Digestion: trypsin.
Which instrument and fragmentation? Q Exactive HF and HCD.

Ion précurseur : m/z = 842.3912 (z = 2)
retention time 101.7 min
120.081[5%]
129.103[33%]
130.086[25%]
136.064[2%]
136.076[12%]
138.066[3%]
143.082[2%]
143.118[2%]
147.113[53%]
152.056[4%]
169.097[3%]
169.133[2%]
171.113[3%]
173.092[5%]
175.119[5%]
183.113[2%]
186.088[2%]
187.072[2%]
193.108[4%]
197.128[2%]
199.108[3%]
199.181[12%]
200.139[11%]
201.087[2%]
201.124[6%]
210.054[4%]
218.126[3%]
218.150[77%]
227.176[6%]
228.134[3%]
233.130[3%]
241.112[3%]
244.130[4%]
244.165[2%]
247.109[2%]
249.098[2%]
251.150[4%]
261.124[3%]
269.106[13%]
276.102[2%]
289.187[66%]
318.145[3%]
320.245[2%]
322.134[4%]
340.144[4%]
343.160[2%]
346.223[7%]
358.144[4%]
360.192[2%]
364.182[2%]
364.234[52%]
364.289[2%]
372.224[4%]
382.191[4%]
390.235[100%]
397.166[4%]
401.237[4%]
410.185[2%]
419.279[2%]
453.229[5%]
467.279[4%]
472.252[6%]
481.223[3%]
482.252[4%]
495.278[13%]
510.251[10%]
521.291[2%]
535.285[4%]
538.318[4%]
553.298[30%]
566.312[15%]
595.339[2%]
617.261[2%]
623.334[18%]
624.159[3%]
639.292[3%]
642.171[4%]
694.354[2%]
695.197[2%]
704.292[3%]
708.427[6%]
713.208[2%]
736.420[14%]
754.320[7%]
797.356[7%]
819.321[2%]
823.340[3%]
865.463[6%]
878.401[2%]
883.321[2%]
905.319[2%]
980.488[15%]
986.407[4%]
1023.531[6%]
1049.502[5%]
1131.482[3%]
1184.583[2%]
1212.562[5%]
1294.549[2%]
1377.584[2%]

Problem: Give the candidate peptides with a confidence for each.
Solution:
* LLHMAGIEDC(triox)YTAAK (90%)

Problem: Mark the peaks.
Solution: 129.103 (y1-18) | 130.086 (y1-17) | 136.076 (Y immonium) | 143.082 (internal AA) | 143.118 (internal GI-28) | 147.113 (y1) | 171.113 (internal GI) | 173.092 (internal TA) | 199.181 (a2) | 200.139 (y2-18) | 201.124 (y2-17) | 218.150 (y2) | 227.176 (b2) | 241.112 (internal HM-28) | 244.130 (internal TAA) | 251.150 (internal LH) | 269.106 (internal HM) | 289.187 (y3) | 340.144 (internal HMA) | 346.223 (b3-18) | 364.234 (b3) | 372.224 (y4-18) | 382.191 (internal LHM) | 390.235 (y4) | 397.166 (internal HMAG) | 453.229 (internal LHMA) | 467.279 (a4) | 495.278 (b4) | 535.285 (y5-18) | 538.318 (a5) | 553.298 (y5) | 566.312 (b5) | 595.339 (a6) | 623.334 (b6) | 704.292 (y6) | 708.427 (a7) | 736.420 (b7) | 819.321 (y7) | 865.463 (b8) | 980.488 (b9) | 1131.482 (b10) | 1294.549 (b11) | 1377.584 (b12-18)